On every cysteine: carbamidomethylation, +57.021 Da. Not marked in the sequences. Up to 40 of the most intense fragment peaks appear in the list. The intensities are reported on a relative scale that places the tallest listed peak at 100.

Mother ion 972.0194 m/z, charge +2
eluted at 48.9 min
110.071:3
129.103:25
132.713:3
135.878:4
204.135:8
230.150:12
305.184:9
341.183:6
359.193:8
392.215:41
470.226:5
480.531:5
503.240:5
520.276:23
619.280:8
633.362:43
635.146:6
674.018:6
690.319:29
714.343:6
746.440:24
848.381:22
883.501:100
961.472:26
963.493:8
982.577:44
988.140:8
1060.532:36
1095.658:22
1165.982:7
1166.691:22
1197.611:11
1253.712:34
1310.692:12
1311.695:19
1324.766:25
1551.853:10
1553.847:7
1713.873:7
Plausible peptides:
  TKEEMASALVHILQSTGK: 0.99
Molecular formula: C83H143N23O28S
Intensity explained: 91%
Assignments:
110.071:3 [Imm-H]
129.103:25 [y1-18]
132.713:3 [?]
135.878:4 [?]
204.135:8 [y2]
230.150:12 [b2]
305.184:9 [y3]
341.183:6 [b3-18]
359.193:8 [b3]
392.215:41 [y4]
470.226:5 [b4-18]
480.531:5 [?]
503.240:5 [y5-17]
520.276:23 [y5]
619.280:8 [b5]
633.362:43 [y6]
635.146:6 [?]
674.018:6 [?]
690.319:29 [b6]
714.343:6 [?]
746.440:24 [y7]
848.381:22 [b8]
883.501:100 [y8]
961.472:26 [b9]
963.493:8 [precursor-17^2]
982.577:44 [y9]
988.140:8 [?]
1060.532:36 [b10]
1095.658:22 [y10]
1165.982:7 [?]
1166.691:22 [y11]
1197.611:11 [b11]
1253.712:34 [y12]
1310.692:12 [b12]
1311.695:19 [b12 M+1]
1324.766:25 [y13]
1551.853:10 [?]
1553.847:7 [?]
1713.873:7 [y16]

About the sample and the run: Source organism: Homo sapiens. Cleaved with trypsin. The fragmentation method was HCD.